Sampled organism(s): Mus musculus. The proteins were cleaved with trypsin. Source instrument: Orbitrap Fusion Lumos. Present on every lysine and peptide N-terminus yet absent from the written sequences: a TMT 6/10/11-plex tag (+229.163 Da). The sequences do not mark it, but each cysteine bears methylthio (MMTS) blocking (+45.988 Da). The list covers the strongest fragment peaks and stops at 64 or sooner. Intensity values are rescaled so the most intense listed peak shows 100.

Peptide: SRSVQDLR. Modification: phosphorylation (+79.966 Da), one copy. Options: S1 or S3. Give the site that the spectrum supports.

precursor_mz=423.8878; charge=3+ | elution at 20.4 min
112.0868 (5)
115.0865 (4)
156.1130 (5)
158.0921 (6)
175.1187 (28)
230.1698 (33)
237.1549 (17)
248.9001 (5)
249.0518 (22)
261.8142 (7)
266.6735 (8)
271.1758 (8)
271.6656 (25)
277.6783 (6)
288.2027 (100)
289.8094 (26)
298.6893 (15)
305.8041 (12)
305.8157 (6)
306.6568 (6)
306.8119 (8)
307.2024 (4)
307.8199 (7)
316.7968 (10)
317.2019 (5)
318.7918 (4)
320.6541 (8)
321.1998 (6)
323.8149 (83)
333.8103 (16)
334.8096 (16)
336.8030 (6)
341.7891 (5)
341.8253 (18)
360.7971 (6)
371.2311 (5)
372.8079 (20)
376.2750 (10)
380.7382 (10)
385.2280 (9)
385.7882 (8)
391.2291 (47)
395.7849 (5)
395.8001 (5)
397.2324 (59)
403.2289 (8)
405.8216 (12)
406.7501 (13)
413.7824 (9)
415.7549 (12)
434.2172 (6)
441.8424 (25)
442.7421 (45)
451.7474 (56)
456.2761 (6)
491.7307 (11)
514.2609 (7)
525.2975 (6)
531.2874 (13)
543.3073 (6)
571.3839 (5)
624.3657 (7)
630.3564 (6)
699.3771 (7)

The modification resides on S3; written in full, SRS[+79.9663]VQDLR. With the modification on S3 there is a fit to b2^2 at 237.1549 and b1 at 317.2019; with it on S1 there is not.

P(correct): 99%
Ions assigned: 175.1187: y1, 288.2027: y2, 403.2289: y3, 531.2874: y4, 630.3564: y5, 317.2019: b1, 237.1549: b2^2, 320.6541: b3^2, 434.2172: b5^2, 491.7307: b6^2, 158.0921: y1-NH3, 271.1758: y2-NH3, 514.2609: y4-NH3, 699.3771: y6-H3PO4, 456.2761: b2-NH3, 271.6656: b3-H3PO4^2, 321.1998: b4-H3PO4^2, 385.2280: b5-H3PO4^2, 442.7421: b6-H3PO4^2, 391.2291: prec-H3PO4^3, 112.0868: immonium R-NH3, 230.1698: whole tag